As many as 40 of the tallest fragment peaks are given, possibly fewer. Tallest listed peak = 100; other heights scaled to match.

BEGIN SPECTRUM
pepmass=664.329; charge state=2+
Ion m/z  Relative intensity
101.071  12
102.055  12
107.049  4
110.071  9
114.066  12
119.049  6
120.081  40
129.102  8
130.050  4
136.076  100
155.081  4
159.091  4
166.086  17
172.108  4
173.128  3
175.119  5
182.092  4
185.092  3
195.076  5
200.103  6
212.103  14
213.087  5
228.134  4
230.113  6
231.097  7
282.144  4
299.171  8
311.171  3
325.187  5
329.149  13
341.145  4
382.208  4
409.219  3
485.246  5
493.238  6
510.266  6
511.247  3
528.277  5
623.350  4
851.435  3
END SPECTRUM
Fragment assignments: a1 at 101.071 | imm. E at 102.055 | imm. F at 120.081 | imm. Y at 136.076 | y1 at 166.086 | a2 at 172.108 | b2-H2O at 182.092 | b2 at 200.103 | QT-H2O internal at 212.103 | TE-H2O internal at 213.087 | VQ internal at 228.134 | QT internal at 230.113 | TE internal at 231.097 | b3-NH3 at 282.144 | b3 at 299.171 | y2 at 329.149 | b4-H2O at 409.219 | b5-H2O at 510.266 | b5-NH3 at 511.247 | b5 at 528.277 | b6-H2O at 623.350
Peptide matches:
1. QAVQTIQTEYF, almost certain, 99%
Modifications: none
Monoisotopic mass: 1326.6456 Da
Bond coverage: 5 of 10
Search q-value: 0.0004
Source protein: Alpha-1-acid glycoprotein (Orm1, P02764)
Position in protein: 58-68

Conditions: Taxon: Rattus norvegicus. Sample details: method: nanoLC-MS/MS, data-dependent acquisition, label-free. Protease: trypsin.